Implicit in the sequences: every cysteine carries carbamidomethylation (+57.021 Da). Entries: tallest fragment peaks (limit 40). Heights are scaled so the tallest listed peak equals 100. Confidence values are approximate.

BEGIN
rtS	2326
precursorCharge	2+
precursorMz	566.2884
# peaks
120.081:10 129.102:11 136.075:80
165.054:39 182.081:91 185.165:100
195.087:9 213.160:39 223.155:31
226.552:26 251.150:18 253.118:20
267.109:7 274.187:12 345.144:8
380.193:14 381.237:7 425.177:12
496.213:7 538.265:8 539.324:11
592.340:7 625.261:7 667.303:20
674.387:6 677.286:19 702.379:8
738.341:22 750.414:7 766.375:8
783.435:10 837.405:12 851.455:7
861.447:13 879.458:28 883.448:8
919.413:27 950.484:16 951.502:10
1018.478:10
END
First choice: IVIEHGTEAY (0.50); or LVIEHGTEAY (0.50)
Mass alone cannot separate the I and L versions.
Peak identities (best match): 182.08 [y1+], 253.12 [y2+], 677.29 [y6+], 919.41 [y8+], 1018.48 [y9+], 213.16 [b2+], 592.34 [b5+], 750.41 [b7+], 879.46 [b8+], 950.48 [b9+], 861.45 [b8-H2O+], 185.17 [a2+], 851.46 [a8+], 195.09 [HG internal], 267.11 [EH internal], 380.19 [IEH internal], 425.18 [EHGT internal], 136.08 [Imm-Y]

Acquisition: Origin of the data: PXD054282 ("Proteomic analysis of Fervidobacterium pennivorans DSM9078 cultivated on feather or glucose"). organism=Fervidobacterium pennivorans DSM 9078. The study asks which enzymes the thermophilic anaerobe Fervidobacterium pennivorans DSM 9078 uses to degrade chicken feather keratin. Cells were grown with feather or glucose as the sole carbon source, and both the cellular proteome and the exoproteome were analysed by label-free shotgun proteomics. Recorded for this sample: strain: DSM 9078; genome: CP003260. The digesting enzyme was trypsin. Acquired on Orbitrap Exploris 480.